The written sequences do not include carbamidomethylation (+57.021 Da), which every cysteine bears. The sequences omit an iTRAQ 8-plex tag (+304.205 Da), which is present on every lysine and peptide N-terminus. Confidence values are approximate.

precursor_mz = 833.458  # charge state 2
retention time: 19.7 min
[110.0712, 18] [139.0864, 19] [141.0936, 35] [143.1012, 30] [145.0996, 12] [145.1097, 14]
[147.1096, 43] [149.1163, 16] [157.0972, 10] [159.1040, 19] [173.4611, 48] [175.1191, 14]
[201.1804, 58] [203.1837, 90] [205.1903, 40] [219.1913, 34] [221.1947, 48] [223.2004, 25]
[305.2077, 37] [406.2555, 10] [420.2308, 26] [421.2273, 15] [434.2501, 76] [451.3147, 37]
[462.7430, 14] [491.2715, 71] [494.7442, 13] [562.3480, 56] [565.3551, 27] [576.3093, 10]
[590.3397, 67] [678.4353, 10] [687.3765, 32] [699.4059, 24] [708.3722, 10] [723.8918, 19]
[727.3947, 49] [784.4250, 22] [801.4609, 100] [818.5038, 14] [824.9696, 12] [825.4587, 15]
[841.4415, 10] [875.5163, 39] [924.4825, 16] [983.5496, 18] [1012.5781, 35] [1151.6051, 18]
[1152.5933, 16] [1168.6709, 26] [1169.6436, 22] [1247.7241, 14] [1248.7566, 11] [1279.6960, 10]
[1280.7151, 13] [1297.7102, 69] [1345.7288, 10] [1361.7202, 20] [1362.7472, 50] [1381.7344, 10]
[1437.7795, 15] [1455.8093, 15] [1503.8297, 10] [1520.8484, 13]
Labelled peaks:
precursor-64^2: 801.4609
b1: 434.2501
b2: 491.2715
b3: 590.3397
a3: 562.3480
b4: 727.3947
y6-64: 875.5163
cleaved tag: 305.2077
y1: 451.3147
y7-64: 1012.5781
y2: 565.3551
y9-64: 1168.6709
a4: 699.4059
b5: 784.4250
H immonium: 110.0712
b9-64: 1151.6051
b6^2: 421.2273
y4: 825.4587
b7^2: 494.7442
y3: 678.4353
b6: 841.4415
a1: 406.2555
Sequence: EGVHGGM[Oxidation]INK (confidence 99%)
Modifications: oxidation on M7
Monoisotopic mass: 1664.9129 Da
Intensity explained: 43%
Cleavages seen: 9 of 9
Observed mass: 1664.901 Da
Order not fixed by the main ion series: none

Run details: The sample material stems from Sus scrofa domesticus. Recorded for this sample: run type: fraction series; strain: Duroc x Landrace x Large White crossbred; material: longissimus dorsi skeletal muscle; multiplexed diets: control (1.31% lysine), lysine deficiency (0.83% lysine), lysine rescue, pooled reference; fraction: 12. Proteins were subjected to digestion with trypsin. The instrument in this experiment was Orbitrap Fusion; ions were fragmented by HCD.